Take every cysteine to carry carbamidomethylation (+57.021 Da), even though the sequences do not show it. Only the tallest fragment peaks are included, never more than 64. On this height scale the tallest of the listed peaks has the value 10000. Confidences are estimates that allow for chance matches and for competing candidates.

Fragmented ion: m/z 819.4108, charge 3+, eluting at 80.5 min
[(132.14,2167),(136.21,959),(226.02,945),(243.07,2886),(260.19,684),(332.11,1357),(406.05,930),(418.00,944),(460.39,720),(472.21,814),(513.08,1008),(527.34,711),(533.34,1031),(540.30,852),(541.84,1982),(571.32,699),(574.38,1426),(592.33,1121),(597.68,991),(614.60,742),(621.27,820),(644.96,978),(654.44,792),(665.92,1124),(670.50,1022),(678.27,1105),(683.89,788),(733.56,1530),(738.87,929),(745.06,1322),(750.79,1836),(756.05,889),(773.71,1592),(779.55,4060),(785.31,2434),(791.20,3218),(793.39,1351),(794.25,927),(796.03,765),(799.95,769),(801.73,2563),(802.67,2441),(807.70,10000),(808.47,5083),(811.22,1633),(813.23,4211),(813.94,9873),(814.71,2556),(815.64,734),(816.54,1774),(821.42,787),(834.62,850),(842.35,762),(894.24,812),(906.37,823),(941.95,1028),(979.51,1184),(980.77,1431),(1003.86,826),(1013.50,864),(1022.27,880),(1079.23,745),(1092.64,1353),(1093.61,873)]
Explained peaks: 260.19 [y2]; 460.39 [y4]; 816.54 [y7]; 979.51 [y8]; 1092.64 [y9]; 941.95 [y16++]; 243.07 [b2]; 574.38 [b5]; 571.32 [y5-H2O]; 654.44 [b6-NH3]; 136.21 [Y immonium]; 1093.61 [y9 isotope]
Peptide call: NQPYAPYAM[+15.9949]AQLIYVQEEAIK (high)
Formula: C112H170N26O34S; Error: +0.5 ppm; Explained intensity: 14%; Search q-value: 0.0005; Precursor neutral mass: 2455.211 Da

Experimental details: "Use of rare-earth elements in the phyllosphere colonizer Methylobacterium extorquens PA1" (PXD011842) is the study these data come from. Source organism: Methylorubrum extorquens PA1. Conditions of this sample: strain: PA1; material: bacterial cells; setting: in planta (Arabidopsis thaliana phyllosphere). The protease used was trypsin. Acquisition details: instrument Orbitrap Fusion, fragmentation HCD. Fragments were measured at unit resolution, so match them within 0.5 m/z.